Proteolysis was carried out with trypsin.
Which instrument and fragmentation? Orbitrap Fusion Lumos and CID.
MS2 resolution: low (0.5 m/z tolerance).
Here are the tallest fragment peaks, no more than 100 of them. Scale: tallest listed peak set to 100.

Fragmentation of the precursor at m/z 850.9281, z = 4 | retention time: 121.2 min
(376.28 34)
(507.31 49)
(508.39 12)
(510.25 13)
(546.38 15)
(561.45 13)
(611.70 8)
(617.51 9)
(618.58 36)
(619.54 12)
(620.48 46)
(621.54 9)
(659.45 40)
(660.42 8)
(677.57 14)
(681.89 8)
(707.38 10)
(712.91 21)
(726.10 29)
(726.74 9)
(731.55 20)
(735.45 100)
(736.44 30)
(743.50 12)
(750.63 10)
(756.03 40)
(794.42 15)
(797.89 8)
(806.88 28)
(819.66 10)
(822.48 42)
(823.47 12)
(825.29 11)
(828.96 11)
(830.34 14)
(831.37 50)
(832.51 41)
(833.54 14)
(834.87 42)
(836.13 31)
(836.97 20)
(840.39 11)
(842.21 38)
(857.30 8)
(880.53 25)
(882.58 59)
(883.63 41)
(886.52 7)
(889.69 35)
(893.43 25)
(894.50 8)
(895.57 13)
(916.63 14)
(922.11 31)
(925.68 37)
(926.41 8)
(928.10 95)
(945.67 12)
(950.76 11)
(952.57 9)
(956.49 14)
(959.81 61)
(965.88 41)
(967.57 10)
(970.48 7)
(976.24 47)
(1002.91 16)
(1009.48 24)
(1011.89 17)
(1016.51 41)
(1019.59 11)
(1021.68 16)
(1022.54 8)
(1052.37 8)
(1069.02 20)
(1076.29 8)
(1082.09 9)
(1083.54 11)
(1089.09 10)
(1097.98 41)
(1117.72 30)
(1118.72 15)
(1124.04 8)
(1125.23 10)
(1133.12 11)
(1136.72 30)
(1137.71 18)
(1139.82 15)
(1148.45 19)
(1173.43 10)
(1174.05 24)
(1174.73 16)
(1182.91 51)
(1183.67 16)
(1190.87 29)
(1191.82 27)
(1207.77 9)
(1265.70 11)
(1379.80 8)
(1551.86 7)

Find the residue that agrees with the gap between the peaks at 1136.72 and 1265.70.
The separation is 128.98, consistent with glutamate (E) at residue mass 129.04.

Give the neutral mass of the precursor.
Multiplying (m/z − 1.00728) by 4 gives a neutral mass of 3399.683 Da.

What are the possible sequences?
#1 (+229.16)-TSQIYAQDENATHTQLYTSHFDLMK(+229.16) - 99%

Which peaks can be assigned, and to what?
y1+ (376.28), y2+ (507.31), y2+ M+1 (508.39), b3+ (546.38), y3+ (620.48), y3+ M+1 (621.54), b4+ (659.45), b4+ M+1 (660.42), y4+ (735.45), y4+ M+1 (736.44), y17+++ (756.03), y18+++ or a5+ (794.42), b5+ (822.48), b5+ M+1 (823.47), y12++ (857.30), y5+ (882.58), y5+ M+1 (883.63), b14-H2O++ (886.52), b21+++ (889.69), b6+ (893.43), b6+ M+1 (894.50), b14++ (895.57), y13++ (925.68), b22+++ (928.10), b15++ (959.81), b23+++ (965.88), y14++ (976.24), y6+ (1019.59), b7+ (1021.68), b7+ M+1 (1022.54), y16++ (1069.02), b17++ (1097.98), y17++ (1133.12), b8+ (1136.72), b8+ M+1 (1137.71), y18++ (1190.87), y8+ (1207.77), b9+ (1265.70), b10+ (1379.80), b12+ (1551.86)